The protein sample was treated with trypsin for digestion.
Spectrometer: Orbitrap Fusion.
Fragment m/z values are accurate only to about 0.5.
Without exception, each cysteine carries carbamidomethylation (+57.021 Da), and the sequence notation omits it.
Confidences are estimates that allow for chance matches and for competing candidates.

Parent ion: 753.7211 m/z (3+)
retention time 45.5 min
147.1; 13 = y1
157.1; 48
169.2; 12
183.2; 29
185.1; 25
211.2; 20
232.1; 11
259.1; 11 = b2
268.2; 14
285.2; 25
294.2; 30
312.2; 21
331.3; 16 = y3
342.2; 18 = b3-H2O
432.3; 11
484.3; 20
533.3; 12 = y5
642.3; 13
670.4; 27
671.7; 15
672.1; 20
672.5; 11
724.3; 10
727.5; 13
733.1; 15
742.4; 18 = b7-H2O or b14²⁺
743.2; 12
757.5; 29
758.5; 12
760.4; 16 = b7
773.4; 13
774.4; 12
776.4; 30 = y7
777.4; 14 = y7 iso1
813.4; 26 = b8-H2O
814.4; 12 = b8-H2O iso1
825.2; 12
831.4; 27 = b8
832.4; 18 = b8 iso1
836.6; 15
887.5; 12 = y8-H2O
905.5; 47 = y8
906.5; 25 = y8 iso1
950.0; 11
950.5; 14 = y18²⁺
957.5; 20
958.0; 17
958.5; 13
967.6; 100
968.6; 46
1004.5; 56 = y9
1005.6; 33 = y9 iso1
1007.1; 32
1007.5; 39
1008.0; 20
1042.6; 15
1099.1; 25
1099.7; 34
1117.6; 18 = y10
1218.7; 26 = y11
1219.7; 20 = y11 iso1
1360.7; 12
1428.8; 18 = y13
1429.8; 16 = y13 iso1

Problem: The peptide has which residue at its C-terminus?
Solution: K, that is, lysine.

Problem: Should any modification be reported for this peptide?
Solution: The answer is no.

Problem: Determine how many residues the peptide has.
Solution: Its length is 21 residues.

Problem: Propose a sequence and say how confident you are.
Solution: EETFGPVAPITIVENESDAIK
Reliability: 99%

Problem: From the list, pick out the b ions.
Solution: b2, b7 and b8.

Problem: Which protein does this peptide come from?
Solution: Aldehyde dehydrogenase (Nmar_1608, A9A626), residues 337 to 357.